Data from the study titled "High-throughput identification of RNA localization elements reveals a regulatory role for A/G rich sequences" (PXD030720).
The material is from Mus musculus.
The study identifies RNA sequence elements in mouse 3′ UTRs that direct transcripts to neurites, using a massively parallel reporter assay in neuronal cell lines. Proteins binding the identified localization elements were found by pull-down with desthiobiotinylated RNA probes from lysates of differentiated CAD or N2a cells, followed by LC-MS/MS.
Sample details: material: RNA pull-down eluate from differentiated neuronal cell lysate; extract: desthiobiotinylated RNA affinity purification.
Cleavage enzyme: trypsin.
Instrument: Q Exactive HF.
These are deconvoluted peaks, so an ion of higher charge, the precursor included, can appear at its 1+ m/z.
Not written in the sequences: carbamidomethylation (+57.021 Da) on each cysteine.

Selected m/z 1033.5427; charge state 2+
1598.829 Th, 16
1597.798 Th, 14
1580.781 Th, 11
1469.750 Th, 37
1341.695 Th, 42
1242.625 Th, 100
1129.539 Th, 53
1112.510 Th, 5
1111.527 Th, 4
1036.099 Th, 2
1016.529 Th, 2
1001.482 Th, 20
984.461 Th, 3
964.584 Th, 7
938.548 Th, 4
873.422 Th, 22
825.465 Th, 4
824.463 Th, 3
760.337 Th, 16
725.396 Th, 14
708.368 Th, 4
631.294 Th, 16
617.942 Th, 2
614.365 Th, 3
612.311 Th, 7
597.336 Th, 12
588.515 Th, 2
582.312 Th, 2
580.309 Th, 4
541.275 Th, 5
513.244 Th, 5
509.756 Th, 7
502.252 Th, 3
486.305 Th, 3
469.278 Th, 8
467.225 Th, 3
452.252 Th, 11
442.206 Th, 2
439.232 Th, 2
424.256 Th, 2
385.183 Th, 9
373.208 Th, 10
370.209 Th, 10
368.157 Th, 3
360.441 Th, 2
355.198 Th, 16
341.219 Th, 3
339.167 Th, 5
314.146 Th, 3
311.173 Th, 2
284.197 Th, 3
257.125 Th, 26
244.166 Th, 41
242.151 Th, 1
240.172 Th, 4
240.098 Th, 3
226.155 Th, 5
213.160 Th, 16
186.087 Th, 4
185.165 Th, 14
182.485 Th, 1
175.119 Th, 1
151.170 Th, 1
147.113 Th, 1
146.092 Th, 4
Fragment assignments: [(147.113, "y1"), (185.165, "a2"), (186.087, "GQ internal"), (213.160, "b2"), (226.155, "y2-18"), (242.151, "LQ internal"), (244.166, "y2"), (257.125, "QQ internal"), (284.197, "b3"), (314.146, "GQQ internal"), (341.219, "b4"), (355.198, "y3-18"), (370.209, "LQQ internal"), (373.208, "y3"), (385.183, "QQQ internal"), (442.206, "GQQQ internal"), (452.252, "b5-17"), (469.278, "b5"), (502.252, "y4"), (580.309, "b6-17"), (597.336, "b6"), (631.294, "y5"), (708.368, "b7-17"), (725.396, "b7"), (760.337, "y6"), (824.463, "b8"), (873.422, "y7"), (984.461, "y8-17"), (1001.482, "y8"), (1111.527, "y9-18"), (1112.510, "y9-17"), (1129.539, "y9"), (1242.625, "y10"), (1341.695, "y11"), (1469.750, "y12"), (1580.781, "y13-17"), (1597.798, "y13")]
Candidates:
  LVAGQQQVLQQLEEEEPK [0.99]
Modifications: none
Monoisotopic mass: 2065.0691 Da
Matched intensity: 84%
Bonds covered: 16 of 17
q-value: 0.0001
Protein's organism: Mus musculus
Observed mass: 2065.071 Da